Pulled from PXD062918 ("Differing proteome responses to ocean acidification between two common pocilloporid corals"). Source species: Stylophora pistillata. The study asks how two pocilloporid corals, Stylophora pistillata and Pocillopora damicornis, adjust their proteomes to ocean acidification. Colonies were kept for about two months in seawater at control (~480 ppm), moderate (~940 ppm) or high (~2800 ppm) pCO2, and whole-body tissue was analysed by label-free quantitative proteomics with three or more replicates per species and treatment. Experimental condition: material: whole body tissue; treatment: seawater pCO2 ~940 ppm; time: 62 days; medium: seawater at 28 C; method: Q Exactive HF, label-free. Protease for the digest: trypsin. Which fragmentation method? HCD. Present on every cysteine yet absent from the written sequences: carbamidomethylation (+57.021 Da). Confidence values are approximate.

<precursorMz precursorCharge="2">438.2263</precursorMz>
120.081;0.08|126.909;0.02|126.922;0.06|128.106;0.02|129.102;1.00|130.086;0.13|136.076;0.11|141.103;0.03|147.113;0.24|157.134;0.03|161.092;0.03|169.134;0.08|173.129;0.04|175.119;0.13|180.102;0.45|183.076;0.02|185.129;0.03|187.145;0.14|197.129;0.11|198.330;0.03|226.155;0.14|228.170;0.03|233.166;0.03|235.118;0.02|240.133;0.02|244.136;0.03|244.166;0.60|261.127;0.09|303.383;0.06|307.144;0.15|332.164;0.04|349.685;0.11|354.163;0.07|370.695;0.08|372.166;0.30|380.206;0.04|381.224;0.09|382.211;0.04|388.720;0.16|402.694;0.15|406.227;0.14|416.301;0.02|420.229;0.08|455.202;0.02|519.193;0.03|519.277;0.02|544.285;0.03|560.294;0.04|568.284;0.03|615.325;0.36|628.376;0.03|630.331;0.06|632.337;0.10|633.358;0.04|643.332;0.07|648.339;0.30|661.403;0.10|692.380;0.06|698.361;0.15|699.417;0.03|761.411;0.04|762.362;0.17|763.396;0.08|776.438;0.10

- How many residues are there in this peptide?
  Residue count: 7.

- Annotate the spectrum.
  129.102 [y1-H2O], 130.086 [y1-NH3], 136.076 [imm(Y)], 147.113 [y1], 197.129 [b2-CH4SO], 226.155 [y2-H2O], 244.166 [y2], 261.127 [b2], 332.164 [b3], 372.166 [AYH internal], 381.224 [y3], 406.227 [prec-CH4SO(2+)], 544.285 [y4], 568.284 [b5-CH4SO], 615.325 [y5], 698.361 [y6-CH4SO], 762.362 [y6]

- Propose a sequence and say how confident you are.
  LM[+15.9949]AYHPK
Match confidence: confident

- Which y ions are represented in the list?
  y1, y2, y3, y4, y5 and y6.

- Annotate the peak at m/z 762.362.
  The annotation at m/z 762.362 is y6, which stands for the last 6 residues (MAYHPK), charge 1+.

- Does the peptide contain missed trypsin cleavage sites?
  Count: 0.